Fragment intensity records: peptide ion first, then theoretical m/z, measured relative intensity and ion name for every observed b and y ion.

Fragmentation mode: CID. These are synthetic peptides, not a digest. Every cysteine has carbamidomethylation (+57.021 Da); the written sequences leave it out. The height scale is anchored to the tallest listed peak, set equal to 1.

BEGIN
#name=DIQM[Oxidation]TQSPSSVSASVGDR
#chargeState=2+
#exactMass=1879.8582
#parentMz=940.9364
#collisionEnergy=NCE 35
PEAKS
290.146  0.01 (y_2), 347.167  0.22 (y_3), 357.177  0.04 (b_3)
439.222  0.01 (y_9++), 446.236  0.10 (y_4), 482.738  0.01 (y_10++)
504.212  0.11 (b_4), 533.268  0.34 (y_5), 604.305  0.20 (y_6)
605.260  0.14 (b_5), 638.810  0.01 (y_13++), 689.334  0.01 (y_14++)
691.337  0.93 (y_7), 733.319  0.18 (b_6), 762.852  0.07 (y_15++)
790.405  0.13 (y_8), 820.351  0.43 (b_7), 826.881  0.33 (y_16++)
877.437  0.15 (y_9), 883.423  0.03 (y_17++), 917.403  0.01 (b_8)
964.469  0.04 (y_10), 1004.435  0.06 (b_9), 1061.522  1.00 (y_11)
1091.467  0.05 (b_10), 1148.554  0.73 (y_12), 1190.536  0.42 (b_11)
1276.613  0.17 (y_13), 1277.568  0.14 (b_12), 1348.605  0.16 (b_13)
1377.661  0.12 (y_14), 1435.637  0.07 (b_14), 1524.696  0.07 (y_15)
1534.705  0.17 (b_15), 1591.727  0.01 (b_16), 1652.754  0.01 (y_16)
1706.754  0.03 (b_17)
END

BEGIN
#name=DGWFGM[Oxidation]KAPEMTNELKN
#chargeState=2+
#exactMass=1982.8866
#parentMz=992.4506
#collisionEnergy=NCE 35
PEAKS
359.135  0.05 (b_3), 374.240  0.04 (y_3), 455.200  0.01 (b_8++)
503.282  0.02 (y_4), 506.203  0.03 (b_4), 538.258  0.01 (y_9++)
563.225  0.03 (b_5), 568.247  0.01 (b_10++), 617.325  0.04 (y_5)
633.768  0.01 (b_11++), 684.292  0.05 (b_12++), 710.260  0.07 (b_6)
711.342  0.04 (y_12++), 718.373  0.08 (y_6), 741.313  0.03 (b_13++)
805.834  0.25 (b_14++), 813.387  0.11 (y_14++), 838.355  0.07 (b_7)
849.413  0.11 (y_7), 862.376  0.08 (b_15++), 906.426  0.09 (y_15++)
909.392  0.40 (b_8), 926.424  0.41 (b_16++), 934.937  1.00 (y_16++)
978.456  0.03 (y_8)
END

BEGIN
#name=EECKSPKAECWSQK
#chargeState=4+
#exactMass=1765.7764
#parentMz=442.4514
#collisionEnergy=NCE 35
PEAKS
138.089  0.01 (y_2++), 147.113  0.04 (y_1), 181.605  0.03 (y_3++)
259.092  0.01 (b_2), 274.645  0.15 (y_4++), 275.171  0.15 (y_2)
287.137  0.01 (b_7+++), 317.629  0.01 (b_5++), 346.168  0.03 (y_8+++)
354.660  0.07 (y_5++), 362.203  1.00 (y_3), 366.155  0.02 (b_6++)
378.518  0.02 (y_9+++), 407.174  0.15 (b_10+++), 407.529  0.15 (y_10+++)
419.182  0.08 (y_6++), 430.203  0.11 (b_7++), 450.227  0.01 (y_11+++)
465.721  0.01 (b_8++), 498.211  0.04 (b_12+++), 503.571  0.05 (y_12+++)
518.748  0.02 (y_8++), 530.242  0.30 (b_9++), 540.898  0.10 (b_13+++)
546.585  0.06 (y_13+++), 547.218  0.05 (b_4), 548.283  0.44 (y_4)
567.274  0.13 (y_9++), 610.258  0.16 (b_10++), 610.790  0.16 (y_10++)
634.250  0.01 (b_5), 708.313  0.01 (y_5), 731.303  0.01 (b_6)
746.813  0.01 (b_12++), 859.398  0.01 (b_7), 908.393  0.01 (y_7)
1220.573  0.01 (y_10)
END

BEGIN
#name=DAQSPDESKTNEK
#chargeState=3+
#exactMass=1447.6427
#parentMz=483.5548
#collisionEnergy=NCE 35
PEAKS
147.113  0.01 (y_1), 187.071  0.09 (b_2), 195.603  0.01 (y_3++)
246.127  0.01 (y_4++), 276.155  0.01 (y_2), 310.174  0.01 (y_5++)
315.130  0.08 (b_3), 353.690  0.05 (y_6++), 390.198  0.01 (y_3)
402.162  0.06 (b_4), 418.211  0.04 (y_7++), 475.725  0.08 (y_8++)
479.709  0.01 (b_9++), 491.246  0.01 (y_4), 524.251  0.23 (y_9++)
530.233  0.01 (b_10++), 567.767  1.00 (y_10++), 614.242  0.05 (b_6)
619.341  0.02 (y_5), 631.797  0.55 (y_11++), 651.776  0.02 (b_12++)
667.315  0.03 (y_12++), 706.373  0.01 (y_6), 743.284  0.01 (b_7)
835.416  0.01 (y_7), 1173.502  0.01 (b_11)
END

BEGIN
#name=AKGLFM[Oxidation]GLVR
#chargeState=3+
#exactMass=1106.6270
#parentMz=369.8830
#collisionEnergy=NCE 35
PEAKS
100.573  0.01 (b_2++), 129.084  0.11 (b_3++), 175.119  0.06 (y_1)
185.626  0.01 (b_4++), 194.139  0.01 (y_3++), 200.139  0.10 (b_2)
222.650  0.04 (y_4++), 257.161  0.01 (b_3), 259.160  0.02 (b_5++)
274.187  0.32 (y_2), 296.168  0.28 (y_5++), 332.678  0.65 (b_6++)
361.189  0.14 (b_7++), 369.702  0.01 (y_6++), 370.245  0.01 (b_4)
387.271  0.08 (y_3), 417.731  0.10 (b_8++), 426.244  0.01 (y_7++)
444.293  1.00 (y_4), 454.755  0.18 (y_8++), 467.265  0.01 (b_9++)
517.313  0.19 (b_5), 518.802  0.12 (y_9++), 591.328  0.06 (y_5)
664.349  0.03 (b_6), 721.370  0.03 (b_7), 738.397  0.01 (y_6)
834.454  0.01 (b_8), 908.502  0.01 (y_8)
END

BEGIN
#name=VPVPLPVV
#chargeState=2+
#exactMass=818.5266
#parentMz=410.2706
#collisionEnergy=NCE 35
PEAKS
118.086  0.04 (y_1), 197.128  0.01 (b_2), 217.155  0.02 (y_2)
296.197  0.02 (b_3), 314.207  0.22 (y_3), 393.250  0.02 (b_4)
506.334  0.25 (b_5), 524.344  0.02 (y_5), 603.386  0.04 (b_6)
623.413  0.01 (y_6), 702.455  1.00 (b_7), 720.465  0.01 (y_7)
END

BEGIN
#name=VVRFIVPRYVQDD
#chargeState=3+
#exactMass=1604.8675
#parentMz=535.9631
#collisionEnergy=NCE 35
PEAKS
199.144  0.01 (b_2), 249.072  0.13 (y_2), 251.660  0.01 (b_4++)
308.202  0.02 (b_5++), 355.245  0.01 (b_3), 357.737  0.17 (b_6++)
377.130  0.04 (y_3), 406.263  0.01 (b_7++), 446.712  0.16 (y_7++)
476.199  0.01 (y_4), 484.314  0.04 (b_8++), 496.246  0.01 (y_8++)
502.314  0.01 (b_4), 552.788  0.01 (y_9++), 565.845  0.02 (b_9++)
615.380  0.31 (b_10++), 615.398  0.31 (b_5), 626.322  0.01 (y_10++)
639.262  0.01 (y_5), 679.409  1.00 (b_11++), 704.373  0.01 (y_11++)
714.466  0.11 (b_6), 736.922  0.46 (b_12++), 753.907  0.01 (y_12++)
795.363  0.01 (y_6), 811.519  0.01 (b_7), 892.416  0.11 (y_7)
967.620  0.01 (b_8), 991.484  0.01 (y_8)
END

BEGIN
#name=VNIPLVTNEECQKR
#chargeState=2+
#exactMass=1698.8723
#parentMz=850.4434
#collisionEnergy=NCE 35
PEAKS
303.214  0.01 (y_2), 327.203  0.02 (b_3), 424.255  0.01 (b_4)
431.272  0.01 (y_3), 482.219  0.01 (y_7++), 532.743  0.02 (y_8++)
537.340  0.03 (b_5), 582.277  0.02 (y_9++), 591.303  0.05 (y_4)
636.408  0.06 (b_6), 638.819  0.01 (y_10++), 687.346  1.00 (y_11++)
720.346  0.04 (y_5), 737.456  0.02 (b_7), 743.888  0.15 (y_12++)
800.909  0.02 (y_13++), 963.431  0.09 (y_7), 980.541  0.01 (b_9)
1064.479  0.26 (y_8), 1109.584  0.05 (b_10), 1163.547  0.11 (y_9)
1269.614  0.01 (b_11), 1276.631  0.03 (y_10), 1373.684  0.27 (y_11)
1397.673  0.01 (b_12), 1486.768  0.01 (y_12), 1525.768  0.01 (b_13)
END

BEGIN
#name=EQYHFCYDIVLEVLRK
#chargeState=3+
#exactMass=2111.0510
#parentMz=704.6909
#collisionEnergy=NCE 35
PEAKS
258.108  0.06 (b_2), 258.187  0.06 (y_4++), 303.214  0.09 (y_2)
322.708  0.03 (y_5++), 353.153  0.03 (b_5++), 379.250  0.12 (y_6++)
416.298  0.16 (y_3), 421.172  0.03 (b_3), 428.784  0.15 (y_7++)
433.169  0.02 (b_6++), 485.326  0.29 (y_8++), 515.366  0.43 (y_4)
542.840  0.08 (y_9++), 558.231  0.15 (b_4), 572.214  0.14 (b_8++)
624.372  0.05 (y_10++), 628.756  0.09 (b_9++), 644.409  0.82 (y_5)
678.290  0.20 (b_10++), 704.387  0.01 (y_11++), 705.299  0.01 (b_5)
734.832  0.04 (b_11++), 757.493  1.00 (y_6), 777.921  0.64 (y_12++)
799.353  0.07 (b_12++), 846.451  0.61 (y_13++), 856.561  0.40 (y_7)
865.330  0.04 (b_6), 905.429  0.03 (b_14++), 927.982  0.78 (y_14++)
969.646  0.13 (y_8), 983.480  0.42 (b_15++), 1028.393  0.02 (b_7)
1084.672  0.04 (y_9), 1143.420  0.18 (b_8), 1247.736  0.01 (y_10)
1256.504  0.13 (b_9), 1355.573  0.06 (b_10), 1407.766  0.02 (y_11)
1468.657  0.01 (b_11), 1554.835  0.01 (y_12), 1597.699  0.01 (b_12)
END

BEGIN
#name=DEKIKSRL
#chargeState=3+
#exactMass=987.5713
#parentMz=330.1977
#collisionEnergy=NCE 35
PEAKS
132.102  0.07 (y_1), 187.090  0.02 (b_3++), 188.121  0.01 (y_3++)
243.632  0.23 (b_4++), 245.077  0.11 (b_2), 252.169  0.10 (y_4++)
288.203  0.03 (y_2), 307.679  0.07 (b_5++), 372.758  1.00 (y_6++)
373.172  1.00 (b_3), 375.235  0.41 (y_3), 437.279  0.47 (y_7++)
486.256  0.26 (b_4), 503.330  0.09 (y_4), 614.351  0.01 (b_5)
616.414  0.04 (y_5), 701.383  0.01 (b_6)
END

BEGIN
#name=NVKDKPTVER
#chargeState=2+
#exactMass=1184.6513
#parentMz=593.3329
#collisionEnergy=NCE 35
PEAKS
175.119  0.05 (y_1), 214.119  0.05 (b_2), 293.171  0.01 (b_5++)
301.169  0.01 (y_5++), 304.162  0.02 (y_2), 342.214  0.05 (b_3)
365.216  0.02 (y_6++), 392.222  0.01 (b_7++), 403.230  0.04 (y_3)
422.730  0.04 (y_7++), 441.756  0.03 (b_8++), 457.241  0.55 (b_4)
486.777  1.00 (y_8++), 504.278  0.05 (y_4), 506.277  0.03 (b_9++)
536.311  0.18 (y_9++), 601.330  0.44 (y_5), 682.388  0.02 (b_6)
729.425  0.54 (y_6), 783.436  0.02 (b_7), 844.452  0.56 (y_7)
882.504  0.02 (b_8), 972.547  0.24 (y_8), 1011.547  0.10 (b_9)
END

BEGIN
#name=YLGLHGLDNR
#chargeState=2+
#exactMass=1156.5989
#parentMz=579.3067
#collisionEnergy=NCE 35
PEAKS
175.119  0.02 (y_1), 277.155  0.11 (b_2), 287.651  0.01 (y_5++)
289.162  1.00 (y_2), 334.176  0.24 (b_3), 356.180  0.20 (y_6++)
404.189  0.07 (y_3), 412.722  0.04 (y_7++), 435.229  0.01 (b_8++)
441.233  0.50 (y_8++), 447.260  0.04 (b_4), 492.251  0.01 (b_9++)
497.775  0.16 (y_9++), 517.273  0.05 (y_4), 574.294  0.19 (y_5)
584.319  0.09 (b_5), 641.341  0.04 (b_6), 711.353  0.71 (y_6)
754.425  0.06 (b_7), 824.437  0.04 (y_7), 869.452  0.87 (b_8)
881.459  0.34 (y_8), 983.495  0.02 (b_9), 994.543  0.01 (y_9)
END

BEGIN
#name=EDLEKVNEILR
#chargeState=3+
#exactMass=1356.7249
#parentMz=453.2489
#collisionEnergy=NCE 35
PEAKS
175.119  0.04 (y_1), 201.147  0.03 (y_3++), 245.077  0.02 (b_2)
265.668  0.03 (y_4++), 288.203  0.45 (y_2), 308.153  0.01 (b_5++)
322.690  0.36 (y_5++), 358.161  0.01 (b_3), 372.224  0.41 (y_6++)
401.287  0.28 (y_3), 414.709  0.01 (b_7++), 436.272  1.00 (y_7++)
479.230  0.01 (b_8++), 487.203  0.01 (b_4), 500.793  0.61 (y_8++)
530.330  0.22 (y_4), 557.335  0.18 (y_9++), 592.314  0.01 (b_10++)
614.848  0.01 (y_10++), 615.298  0.01 (b_5), 644.373  0.22 (y_5)
714.367  0.01 (b_6), 743.441  0.01 (y_6), 871.536  0.01 (y_7)
END

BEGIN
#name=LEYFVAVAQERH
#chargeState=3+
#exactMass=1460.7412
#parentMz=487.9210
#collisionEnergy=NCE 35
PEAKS
156.077  0.01 (y_1), 221.114  0.01 (y_3++), 243.134  0.09 (b_2)
285.143  0.01 (y_4++), 312.178  0.01 (y_2), 320.662  0.01 (y_5++)
370.196  0.01 (y_6++), 405.714  0.03 (y_7++), 406.197  0.03 (b_3)
441.220  0.01 (y_3), 455.249  0.03 (y_8++), 528.783  0.05 (y_9++)
553.266  0.01 (b_4), 569.279  0.01 (y_4), 610.315  1.00 (y_10++)
640.316  0.01 (y_5), 652.334  0.01 (b_5), 653.843  0.01 (b_11++)
674.836  0.12 (y_11++), 723.371  0.01 (b_6), 739.385  0.01 (y_6)
810.422  0.01 (y_7), 822.440  0.01 (b_7), 893.477  0.01 (b_8)
909.490  0.01 (y_8), 1021.535  0.01 (b_9), 1056.558  0.01 (y_9)
1150.578  0.01 (b_10)
END